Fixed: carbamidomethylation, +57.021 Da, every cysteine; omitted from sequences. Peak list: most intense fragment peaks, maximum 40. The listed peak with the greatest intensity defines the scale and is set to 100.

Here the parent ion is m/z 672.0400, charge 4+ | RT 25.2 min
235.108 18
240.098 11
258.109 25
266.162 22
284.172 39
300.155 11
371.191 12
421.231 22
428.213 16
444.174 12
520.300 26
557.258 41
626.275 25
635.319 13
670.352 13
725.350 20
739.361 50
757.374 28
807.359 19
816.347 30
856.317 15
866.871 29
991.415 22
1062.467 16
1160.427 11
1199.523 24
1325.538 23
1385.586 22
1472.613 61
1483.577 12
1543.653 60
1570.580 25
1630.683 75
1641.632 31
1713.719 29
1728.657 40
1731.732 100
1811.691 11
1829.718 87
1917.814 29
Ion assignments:
y2	284.17
y3	421.23
y4	520.30
y5	635.32
y7	807.36
y10	1160.43
y13	1483.58
y14	1570.58
y15	1641.63
y16	1728.66
y17	1829.72
b3	300.16
b4	428.21
b5	557.26
b6	670.35
b7	757.37
y2-H2O	266.16
y9-H3PO4	991.42
y10-H3PO4	1062.47
y11-H3PO4	1199.52
y13-H3PO4	1385.59
y14-H3PO4	1472.61
y15-H3PO4	1543.65
y16-H3PO4	1630.68
y16-NH3^2	856.32
y17-H3PO4	1731.73
y17-H2O	1811.69
b7-H2O	739.36
b19-H2O	1917.81
internal EQ-H2O	240.10
internal EQ	258.11
internal QEL	371.19
internal GEQE	444.17
Best hit: LGEQELSVTSASGEHADS[+79.9663]GDDVHHK - 0.85
Chemical formula: C106H166N33O47P
Monoisotopic mass: 2684.1351 Da
Intensity explained: 85%
Cleavages seen: 16 of 24
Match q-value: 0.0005
Neutral mass: 2684.131 Da
Stretches of unproven order: L1-E3, G13-H15, A16-S18, G19-D20, H24-K25

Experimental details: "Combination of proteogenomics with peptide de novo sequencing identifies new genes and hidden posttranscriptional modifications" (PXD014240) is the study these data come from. The sample was sourced from Sordaria macrospora. Digestion was done with trypsin.